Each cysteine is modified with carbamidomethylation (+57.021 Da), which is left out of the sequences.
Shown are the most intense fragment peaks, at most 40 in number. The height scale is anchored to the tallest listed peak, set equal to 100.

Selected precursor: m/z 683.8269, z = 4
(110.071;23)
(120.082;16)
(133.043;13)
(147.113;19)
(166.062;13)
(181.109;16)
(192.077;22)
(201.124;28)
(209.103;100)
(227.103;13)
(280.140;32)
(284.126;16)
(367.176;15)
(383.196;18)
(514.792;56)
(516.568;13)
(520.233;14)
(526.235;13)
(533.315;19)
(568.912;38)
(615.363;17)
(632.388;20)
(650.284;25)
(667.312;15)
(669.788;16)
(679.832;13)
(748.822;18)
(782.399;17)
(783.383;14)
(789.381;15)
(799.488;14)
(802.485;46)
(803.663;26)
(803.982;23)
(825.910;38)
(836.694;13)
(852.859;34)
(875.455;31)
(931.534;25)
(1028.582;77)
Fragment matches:
147.113	y1 +K
533.315	y4 +CLL
632.388	y5 +V
802.485	y7 +GL
931.534	y8 +E
1028.582	y9 +P
514.792	y9++
789.381	y20+++
209.103	b2 +AH
280.140	b3 +A
367.176	b4 +S
650.284	b7 +PAD
852.859	b15++
568.912	b15+++
615.363	y5-NH3
181.109	a2
227.103	EP internal
284.126	PAD internal
110.071	imm(H)
133.043	imm(C(cam))
Match: AHASPADLCHYHSQEPEGLVCLLK
Estimated probability: 90%
PTMs: only the fixed ones; Chemical formula: C118H182N34O37S2; Matched intensity: 62%; Cleavages seen: 10 of 23; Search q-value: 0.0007; Measured neutral mass: 2731.278 Da

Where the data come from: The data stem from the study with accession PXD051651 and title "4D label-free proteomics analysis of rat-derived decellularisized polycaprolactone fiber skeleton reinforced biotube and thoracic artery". This one is from Rattus norvegicus. The sample: material: decellularized polycaprolactone fiber reinforced biotube. Enzymatic digestion was performed using trypsin. The spectra come from Orbitrap Fusion, and fragmentation was by HCD.